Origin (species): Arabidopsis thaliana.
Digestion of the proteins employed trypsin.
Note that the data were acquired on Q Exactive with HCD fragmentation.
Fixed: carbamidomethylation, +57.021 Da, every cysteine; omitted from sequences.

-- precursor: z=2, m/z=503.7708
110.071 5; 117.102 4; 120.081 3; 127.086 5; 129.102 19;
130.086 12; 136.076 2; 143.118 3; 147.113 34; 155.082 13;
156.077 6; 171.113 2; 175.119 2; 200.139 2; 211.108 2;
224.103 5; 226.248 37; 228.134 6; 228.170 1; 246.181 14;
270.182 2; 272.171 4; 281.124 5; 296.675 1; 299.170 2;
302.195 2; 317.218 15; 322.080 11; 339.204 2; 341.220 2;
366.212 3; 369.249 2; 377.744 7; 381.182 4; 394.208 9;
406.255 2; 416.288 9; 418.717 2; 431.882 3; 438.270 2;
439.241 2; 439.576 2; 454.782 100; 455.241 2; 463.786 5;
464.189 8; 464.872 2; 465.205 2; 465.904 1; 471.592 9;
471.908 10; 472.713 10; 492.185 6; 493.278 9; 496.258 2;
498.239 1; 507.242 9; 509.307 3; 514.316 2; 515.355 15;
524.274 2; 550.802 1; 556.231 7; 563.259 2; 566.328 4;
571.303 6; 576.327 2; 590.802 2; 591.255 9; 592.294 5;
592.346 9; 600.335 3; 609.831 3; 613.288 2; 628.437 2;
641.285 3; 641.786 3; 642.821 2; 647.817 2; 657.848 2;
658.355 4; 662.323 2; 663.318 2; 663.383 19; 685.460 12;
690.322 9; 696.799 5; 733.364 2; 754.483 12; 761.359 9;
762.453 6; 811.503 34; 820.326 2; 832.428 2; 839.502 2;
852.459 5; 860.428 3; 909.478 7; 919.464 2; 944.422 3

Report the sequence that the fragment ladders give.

For precursor m/z 503.7708 and charge 2+: neutral mass 1005.527 Da.

y ladder, starting at 19.018 for water plus a proton, read from the C-terminus:
y1 147.113: +128.095 = K
y2 246.181: +99.068 = V
y3 317.218: +71.037 = A
y4 416.288: +99.070 = V
y5 515.355: +99.067 = V
y6 628.437: +113.082 = L/I
y7 685.460: +57.023 = G
y8 852.459: +166.999 = S(+79.97)
y9 909.478: +57.019 = G
From the last y ion to the intact peptide (MH+): 97.06 = P

b-ion series, N-terminus onward, starting at 1.007 (a proton):
b2 155.082: +154.075 = a gap that could be G + P
b3 322.080: +166.998 = S(+79.97)
b5 492.185: +170.105 = a gap that could be A + V, or G + L/I
b6 591.255: +99.070 = V
b7 690.322: +99.067 = V
b8 761.359: +71.037 = A
b9 860.428: +99.069 = V
Taking water and the last b ion from MH+ leaves 128.10 = K

Sequence matched: PGS(ph)GIVVAVK (theoretical mass 1005.526 Da). Telling L from I takes more than these masses.

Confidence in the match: 0.99
Identified fragments: [(127.09, "a2"), (129.10, "y1-H2O"), (130.09, "y1-NH3"), (143.12, "int GI-CO"), (147.11, "y1"), (155.08, "b2"), (171.11, "int GI"), (224.10, "b3-H3PO4"), (228.17, "y2-H2O"), (246.18, "y2"), (270.18, "int GIV"), (281.12, "b4-H3PO4"), (317.22, "y3"), (322.08, "b3"), (369.25, "int GIVV"), (377.74, "y8-H3PO4 2+"), (394.21, "b5-H3PO4"), (406.26, "y9-H3PO4 2+"), (416.29, "y4"), (454.78, "p-H3PO4 2+"), (455.24, "y9 2+"), (464.19, "a5"), (492.19, "b5"), (493.28, "b6-H3PO4"), (515.36, "y5"), (563.26, "a6"), (591.26, "b6"), (592.35, "b7-H3PO4"), (628.44, "y6"), (662.32, "a7"), (663.38, "b8-H3PO4"), (685.46, "y7"), (690.32, "b7"), (733.36, "a8"), (754.48, "y8-H3PO4"), (761.36, "b8"), (762.45, "b9-H3PO4"), (811.50, "y9-H3PO4"), (832.43, "a9"), (852.46, "y8"), (860.43, "b9"), (909.48, "y9")]